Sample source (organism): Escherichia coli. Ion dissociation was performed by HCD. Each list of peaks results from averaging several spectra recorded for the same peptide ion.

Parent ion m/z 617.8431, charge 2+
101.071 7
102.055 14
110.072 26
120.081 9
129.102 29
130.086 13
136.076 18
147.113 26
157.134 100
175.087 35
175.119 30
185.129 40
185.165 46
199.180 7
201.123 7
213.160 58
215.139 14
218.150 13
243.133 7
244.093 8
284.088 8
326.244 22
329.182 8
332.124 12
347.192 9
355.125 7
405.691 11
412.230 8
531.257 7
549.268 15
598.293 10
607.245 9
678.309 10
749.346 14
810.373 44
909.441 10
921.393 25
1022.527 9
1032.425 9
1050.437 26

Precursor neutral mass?
Subtract 1.00728 from the m/z and multiply the result by 2: 1233.672 Da.

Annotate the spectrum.
y1 = 147.113; y4 = 412.230; y6 = 598.293; y8 = 810.373; y8²⁺ = 405.691; y9 = 909.441; y10 = 1022.527; b2 = 213.160; b3 = 326.244; y1-H2O = 129.102; y1-NH3 = 130.086; a2 = 185.165; internal PDGEHA = 607.245; immonium E = 102.055; immonium H = 110.072

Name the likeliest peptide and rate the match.
VIIVPDGEHAGK
Match confidence: 99%

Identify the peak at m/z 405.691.
m/z 405.691 = y8²⁺; the last 8 residues (PDGEHAGK), charge 2+.

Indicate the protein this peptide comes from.
Uncharacterized transcriptional regulator YjhU (yjhU, P39356), residues 84 to 95.

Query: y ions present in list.
y1, y4, y6, y8, y9 and y10.

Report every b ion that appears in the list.
b2 and b3.